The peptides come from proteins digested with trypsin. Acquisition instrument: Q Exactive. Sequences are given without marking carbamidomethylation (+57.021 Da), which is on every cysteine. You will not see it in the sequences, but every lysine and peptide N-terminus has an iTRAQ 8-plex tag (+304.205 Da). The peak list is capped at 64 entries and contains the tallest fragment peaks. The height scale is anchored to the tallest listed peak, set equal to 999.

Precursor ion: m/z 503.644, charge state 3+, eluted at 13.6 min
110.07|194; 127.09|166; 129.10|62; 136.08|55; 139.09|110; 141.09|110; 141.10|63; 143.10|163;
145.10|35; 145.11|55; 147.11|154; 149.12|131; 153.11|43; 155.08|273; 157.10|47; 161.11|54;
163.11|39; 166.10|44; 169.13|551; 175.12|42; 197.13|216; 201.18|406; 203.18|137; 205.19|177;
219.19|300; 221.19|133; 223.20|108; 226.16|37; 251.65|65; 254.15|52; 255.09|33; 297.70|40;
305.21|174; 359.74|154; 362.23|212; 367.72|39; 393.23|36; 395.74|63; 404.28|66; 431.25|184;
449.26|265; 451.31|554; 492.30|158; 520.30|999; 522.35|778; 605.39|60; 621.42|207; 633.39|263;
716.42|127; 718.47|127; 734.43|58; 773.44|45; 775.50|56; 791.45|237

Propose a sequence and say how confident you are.
GSAITGPVAK, very high

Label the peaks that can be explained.
451.31 y_1, 522.35 y_2, 621.42 y_3, 718.47 y_4, 359.74 y_4++, 775.50 y_5, 362.23 b_1, 449.26 b_2, 520.30 b_3, 633.39 b_4, 734.43 b_5, 791.45 b_6, 431.25 b_2-H2O, 716.42 b_5-H2O, 773.44 b_6-H2O, 492.30 a_3, 605.39 a_4, 127.09 int(GP-CO), 155.08 int(GP), 169.13 int(PV-CO), 197.13 int(PV), 254.15 int(GPV), 305.21 whole tag

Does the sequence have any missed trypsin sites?
The peptide contains none.

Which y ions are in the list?
y1, y2, y3, y4 and y5.

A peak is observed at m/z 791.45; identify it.
Peak m/z 791.45 -> b_6: the first 6 residues (GSAITG), charge 1+.

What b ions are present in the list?
b1, b2, b3, b4, b5 and b6.